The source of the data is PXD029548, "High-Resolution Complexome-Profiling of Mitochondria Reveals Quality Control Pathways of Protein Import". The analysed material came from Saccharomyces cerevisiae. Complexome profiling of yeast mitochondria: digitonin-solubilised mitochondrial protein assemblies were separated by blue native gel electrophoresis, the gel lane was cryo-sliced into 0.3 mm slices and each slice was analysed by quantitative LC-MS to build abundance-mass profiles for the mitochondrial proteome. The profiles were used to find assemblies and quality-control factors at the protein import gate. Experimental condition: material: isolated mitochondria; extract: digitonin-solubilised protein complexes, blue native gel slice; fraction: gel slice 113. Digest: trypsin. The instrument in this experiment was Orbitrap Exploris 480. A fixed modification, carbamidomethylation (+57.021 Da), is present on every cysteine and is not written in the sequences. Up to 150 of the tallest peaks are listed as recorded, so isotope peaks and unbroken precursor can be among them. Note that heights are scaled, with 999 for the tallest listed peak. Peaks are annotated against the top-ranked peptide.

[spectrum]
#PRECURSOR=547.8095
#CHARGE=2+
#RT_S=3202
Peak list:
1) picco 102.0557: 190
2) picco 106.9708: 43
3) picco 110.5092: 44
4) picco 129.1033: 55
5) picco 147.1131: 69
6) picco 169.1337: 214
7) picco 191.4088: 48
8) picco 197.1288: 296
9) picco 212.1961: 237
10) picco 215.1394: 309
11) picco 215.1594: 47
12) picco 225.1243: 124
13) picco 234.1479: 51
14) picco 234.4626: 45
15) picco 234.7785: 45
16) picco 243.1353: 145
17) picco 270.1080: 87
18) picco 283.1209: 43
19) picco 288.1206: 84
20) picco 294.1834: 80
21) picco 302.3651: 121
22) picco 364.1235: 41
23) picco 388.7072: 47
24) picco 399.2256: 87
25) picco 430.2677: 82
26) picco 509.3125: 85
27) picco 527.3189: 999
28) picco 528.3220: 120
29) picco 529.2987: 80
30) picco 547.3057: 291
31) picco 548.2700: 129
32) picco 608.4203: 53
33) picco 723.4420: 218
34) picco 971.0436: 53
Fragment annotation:
102.0557 a1
129.1033 y1-H2O
147.1131 y1
169.1337 int(PV-CO)
197.1288 int(PV)
215.1394 a2
225.1243 b2-H2O
234.1479 y2
243.1353 b2
294.1834 int(PVP)
430.2677 y4
509.3125 y5-H2O
527.3189 y5
528.3220 y5 iso1
723.4420 y7
Ranked matches:
#1 ELEPVPPVSK, 99%
Modifications: none
Elemental formula: C50H83N11O16
Share of listed intensity explained: 65%
Order taken from the database: E1-L2, P4-V5, P7-V8